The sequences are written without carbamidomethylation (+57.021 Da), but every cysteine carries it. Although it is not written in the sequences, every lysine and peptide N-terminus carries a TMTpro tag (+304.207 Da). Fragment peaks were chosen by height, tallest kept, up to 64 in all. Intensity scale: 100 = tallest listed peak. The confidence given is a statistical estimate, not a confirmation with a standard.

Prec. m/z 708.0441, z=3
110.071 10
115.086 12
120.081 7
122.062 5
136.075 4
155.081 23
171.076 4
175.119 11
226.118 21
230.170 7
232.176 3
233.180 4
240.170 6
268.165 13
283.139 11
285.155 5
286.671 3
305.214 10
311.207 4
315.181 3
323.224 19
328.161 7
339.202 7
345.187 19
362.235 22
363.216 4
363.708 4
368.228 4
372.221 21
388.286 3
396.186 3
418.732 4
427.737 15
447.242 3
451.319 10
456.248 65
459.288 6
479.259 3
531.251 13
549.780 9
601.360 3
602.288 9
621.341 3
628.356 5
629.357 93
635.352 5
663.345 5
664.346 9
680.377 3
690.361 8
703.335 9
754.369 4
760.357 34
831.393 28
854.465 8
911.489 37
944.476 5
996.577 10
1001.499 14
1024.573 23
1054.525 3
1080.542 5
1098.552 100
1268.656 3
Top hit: GPP[+15.9949]GPQGLPGLAGTAGEP[+15.9949]GR (moderate)
Measured neutral mass: 2121.110 Da
Peak assignments:
110.071 10 ?
115.086 12 ?
120.081 7 ?
122.062 5 ?
136.075 4 ?
155.081 23 internal GP
171.076 4 internal P[+15.9949]G
175.119 11 y1
226.118 21 internal PQ
230.170 7 ?
232.176 3 ?
233.180 4 ?
240.170 6 ?
268.165 13 internal GLP
283.139 11 internal GPQ
285.155 5 ?
286.671 3 ?
305.214 10 tag ion
311.207 4 ?
315.181 3 ?
323.224 19 ?
328.161 7 y3-NH3
339.202 7 internal PGLA
345.187 19 y3
362.235 22 b1
363.216 4 ?
363.708 4 ?
368.228 4 ?
372.221 21 ?
388.286 3 ?
396.186 3 internal P[+15.9949]GPQ
418.732 4 ?
427.737 15 ?
447.242 3 ?
451.319 10 ?
456.248 65 ?
459.288 6 b2
479.259 3 ?
531.251 13 y5
549.780 9 y12^2
601.360 3 a4
602.288 9 y6
621.341 3 ?
628.356 5 ?
629.357 93 b4
635.352 5 ?
663.345 5 ?
664.346 9 ?
680.377 3 ?
690.361 8 ?
703.335 9 y7
754.369 4 ?
760.357 34 y8
831.393 28 y9
854.465 8 b6
911.489 37 b7
944.476 5 y10
996.577 10 a8
1001.499 14 y11
1024.573 23 b8
1054.525 3 ?
1080.542 5 y12-H2O
1098.552 100 y12
1268.656 3 y14

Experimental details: Organism of origin: Homo sapiens. Peptides were produced with trypsin as the protease. Instrument and fragmentation method: Orbitrap Exploris 480, HCD.